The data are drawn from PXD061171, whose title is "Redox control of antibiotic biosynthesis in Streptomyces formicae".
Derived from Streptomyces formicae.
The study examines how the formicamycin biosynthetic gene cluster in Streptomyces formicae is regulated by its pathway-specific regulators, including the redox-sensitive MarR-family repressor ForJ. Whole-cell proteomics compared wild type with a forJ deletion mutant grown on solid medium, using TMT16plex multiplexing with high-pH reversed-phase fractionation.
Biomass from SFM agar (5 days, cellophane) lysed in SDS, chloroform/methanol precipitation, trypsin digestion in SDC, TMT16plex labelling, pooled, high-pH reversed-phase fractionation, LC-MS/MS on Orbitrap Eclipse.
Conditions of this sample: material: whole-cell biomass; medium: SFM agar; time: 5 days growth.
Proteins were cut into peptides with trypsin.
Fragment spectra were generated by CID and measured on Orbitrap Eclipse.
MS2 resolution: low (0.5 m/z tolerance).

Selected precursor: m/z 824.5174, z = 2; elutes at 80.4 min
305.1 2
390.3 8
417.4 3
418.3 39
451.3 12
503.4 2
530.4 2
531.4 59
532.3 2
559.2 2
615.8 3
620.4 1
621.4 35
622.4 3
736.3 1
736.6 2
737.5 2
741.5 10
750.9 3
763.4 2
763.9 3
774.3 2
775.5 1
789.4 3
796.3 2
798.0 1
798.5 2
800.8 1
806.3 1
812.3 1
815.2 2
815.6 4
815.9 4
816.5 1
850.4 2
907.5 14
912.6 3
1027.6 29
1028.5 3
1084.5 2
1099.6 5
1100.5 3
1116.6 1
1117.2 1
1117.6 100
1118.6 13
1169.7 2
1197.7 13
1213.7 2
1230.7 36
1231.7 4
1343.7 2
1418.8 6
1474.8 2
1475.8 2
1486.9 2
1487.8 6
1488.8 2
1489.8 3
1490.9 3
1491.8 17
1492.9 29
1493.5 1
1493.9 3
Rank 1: [TMTpro]-IIPIGNDGIK[TMTpro] (0.99)
Molecular formula: C63[13C]14H132N14[15N]4O20; Monoisotopic mass: 1647.0216 Da; Precursor mass error: -0.8 ppm; Cleavages seen: 8 of 9; Species: Streptomyces formicae
Ion assignments:
* 451.3 = y1
* 621.4 = y3
* 907.5 = y6
* 1117.6 = y8
* 1230.7 = y9
* 615.8 = y9++
* 418.3 = b1
* 531.4 = b2
* 741.5 = b4
* 798.5 = b5
* 912.6 = b6
* 1027.6 = b7
* 1084.5 = b8
* 1197.7 = b9
* 1099.6 = y8-H2O
* 1213.7 = y9-NH3
* 390.3 = a1
* 503.4 = a2
* 815.6 = precursor-H2O++
* 532.3 = b2 13C
* 622.4 = y3 13C
* 1028.5 = b7 13C
* 1118.6 = y8 13C
* 1231.7 = y9 13C